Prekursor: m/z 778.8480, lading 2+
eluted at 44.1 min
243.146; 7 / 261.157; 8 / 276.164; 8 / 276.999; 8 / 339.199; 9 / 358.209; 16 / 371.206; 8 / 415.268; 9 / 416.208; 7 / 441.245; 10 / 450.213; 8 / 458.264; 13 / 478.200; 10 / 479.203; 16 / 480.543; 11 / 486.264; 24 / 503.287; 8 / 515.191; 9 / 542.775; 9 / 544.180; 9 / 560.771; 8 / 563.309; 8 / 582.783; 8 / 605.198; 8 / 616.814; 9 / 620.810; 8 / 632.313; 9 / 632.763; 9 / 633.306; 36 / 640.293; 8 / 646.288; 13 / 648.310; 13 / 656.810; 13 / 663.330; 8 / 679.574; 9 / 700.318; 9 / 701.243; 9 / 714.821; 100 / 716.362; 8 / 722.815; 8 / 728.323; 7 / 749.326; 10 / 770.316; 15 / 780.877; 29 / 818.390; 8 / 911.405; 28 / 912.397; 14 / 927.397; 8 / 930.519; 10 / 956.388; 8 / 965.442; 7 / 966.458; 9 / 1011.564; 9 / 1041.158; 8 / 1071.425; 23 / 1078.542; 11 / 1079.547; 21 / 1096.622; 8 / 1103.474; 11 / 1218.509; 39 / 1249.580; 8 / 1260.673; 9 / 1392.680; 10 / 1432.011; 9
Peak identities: {"y11++": 714.821, "y9": 1218.509, "y5": 633.306, "y7": 911.405, "b5": 486.264, "y8": 1071.425, "int(PIF)": 358.209, "b6": 646.288, "b4": 339.199, "y2": 276.164}
Likeliest peptide: GAPIFC(cam)YDEIN(deam)TR
Probability correct: 65%
Measured neutral mass: 1555.681 Da

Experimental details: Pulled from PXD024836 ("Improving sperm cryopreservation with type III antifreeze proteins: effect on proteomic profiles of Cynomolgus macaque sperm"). Conditions of this sample: organism: Macaca fascicularis; material: sperm. Proteins were proteolysed with trypsin. Spectra from timsTOF Pro.